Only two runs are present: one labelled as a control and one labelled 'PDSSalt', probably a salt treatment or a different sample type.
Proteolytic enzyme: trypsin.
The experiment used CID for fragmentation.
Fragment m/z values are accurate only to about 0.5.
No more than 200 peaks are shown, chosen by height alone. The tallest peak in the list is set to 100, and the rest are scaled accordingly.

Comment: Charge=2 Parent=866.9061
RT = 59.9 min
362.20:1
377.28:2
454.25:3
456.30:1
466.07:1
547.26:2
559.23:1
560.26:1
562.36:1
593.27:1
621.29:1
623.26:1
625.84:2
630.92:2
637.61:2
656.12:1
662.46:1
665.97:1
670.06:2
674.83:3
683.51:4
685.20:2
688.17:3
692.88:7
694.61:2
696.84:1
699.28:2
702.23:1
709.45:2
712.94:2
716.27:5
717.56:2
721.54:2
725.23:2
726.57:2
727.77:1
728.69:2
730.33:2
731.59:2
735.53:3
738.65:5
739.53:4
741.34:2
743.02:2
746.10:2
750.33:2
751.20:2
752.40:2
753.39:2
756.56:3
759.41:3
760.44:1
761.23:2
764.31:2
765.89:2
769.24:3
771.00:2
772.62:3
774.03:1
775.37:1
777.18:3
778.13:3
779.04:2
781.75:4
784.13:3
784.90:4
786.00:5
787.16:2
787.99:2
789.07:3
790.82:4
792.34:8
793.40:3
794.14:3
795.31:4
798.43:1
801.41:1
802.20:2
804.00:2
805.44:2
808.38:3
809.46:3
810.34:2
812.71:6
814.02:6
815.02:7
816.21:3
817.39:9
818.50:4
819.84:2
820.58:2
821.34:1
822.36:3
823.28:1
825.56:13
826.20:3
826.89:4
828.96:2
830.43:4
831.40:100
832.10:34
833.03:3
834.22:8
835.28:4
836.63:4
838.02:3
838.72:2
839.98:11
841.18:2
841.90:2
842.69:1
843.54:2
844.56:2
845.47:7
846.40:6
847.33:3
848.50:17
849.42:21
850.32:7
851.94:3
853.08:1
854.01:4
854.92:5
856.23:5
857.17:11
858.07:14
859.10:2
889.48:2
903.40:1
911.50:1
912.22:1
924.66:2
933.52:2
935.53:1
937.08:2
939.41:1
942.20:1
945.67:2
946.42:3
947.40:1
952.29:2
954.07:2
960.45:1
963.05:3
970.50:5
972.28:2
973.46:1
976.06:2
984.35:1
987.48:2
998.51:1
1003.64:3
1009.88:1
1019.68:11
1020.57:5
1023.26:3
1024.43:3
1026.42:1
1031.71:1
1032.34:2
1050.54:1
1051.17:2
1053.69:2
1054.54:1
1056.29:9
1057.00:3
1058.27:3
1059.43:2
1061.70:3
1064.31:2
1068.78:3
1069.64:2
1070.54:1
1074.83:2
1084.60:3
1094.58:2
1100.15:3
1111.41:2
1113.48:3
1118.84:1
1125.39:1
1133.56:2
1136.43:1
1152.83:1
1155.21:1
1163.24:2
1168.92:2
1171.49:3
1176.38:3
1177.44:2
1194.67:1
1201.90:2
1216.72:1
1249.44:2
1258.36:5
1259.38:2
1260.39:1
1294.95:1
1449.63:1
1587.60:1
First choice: FDVLSAQDPYGYETK (prob. 0.90)
Modifications: none; Monoisotopic mass: 1731.7992 Da; Precursor mass error: -0.9 ppm; Cleavages seen: 2 of 14; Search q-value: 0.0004; Neutral mass: 1731.798 Da
Peak identities:
848.50  a(8)
857.17  y(7)
858.07  precursor-H2O++
1171.49  y(10)